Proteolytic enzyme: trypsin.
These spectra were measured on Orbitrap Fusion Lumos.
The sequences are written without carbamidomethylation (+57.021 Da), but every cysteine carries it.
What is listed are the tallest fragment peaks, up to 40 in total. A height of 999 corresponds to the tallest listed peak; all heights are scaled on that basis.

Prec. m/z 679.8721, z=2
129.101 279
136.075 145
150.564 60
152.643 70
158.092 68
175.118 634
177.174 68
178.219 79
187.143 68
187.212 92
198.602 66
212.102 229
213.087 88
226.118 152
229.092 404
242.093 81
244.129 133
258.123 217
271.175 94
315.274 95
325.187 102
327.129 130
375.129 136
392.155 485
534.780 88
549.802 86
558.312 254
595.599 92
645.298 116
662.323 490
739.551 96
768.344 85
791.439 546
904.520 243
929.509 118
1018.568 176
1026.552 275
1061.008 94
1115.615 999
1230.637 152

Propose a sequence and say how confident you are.
KDPNIILNFER
Confidence: secure, 99%
Next best: -

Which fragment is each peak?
{"y9": 1115.615, "y1": 175.118, "y6": 791.439, "y9^2+": 558.312, "y7": 904.520, "PN internal": 212.102, "y8": 1018.568, "b2-18": 226.118, "y10": 1230.637, "b2": 244.129, "DPN internal": 327.129, "PNI internal": 325.187, "DP internal": 213.087, "y9-17^2+": 549.802, "y1-17": 158.092}

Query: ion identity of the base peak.
Ion: y9. m/z: 1115.615. Corresponds to the last 9 residues (PNIILNFER), charge 1+.

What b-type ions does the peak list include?
b2.

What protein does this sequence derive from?
Copper resistance protein CopD (Fjoh_4061, A5FCK7), residues 37 to 47.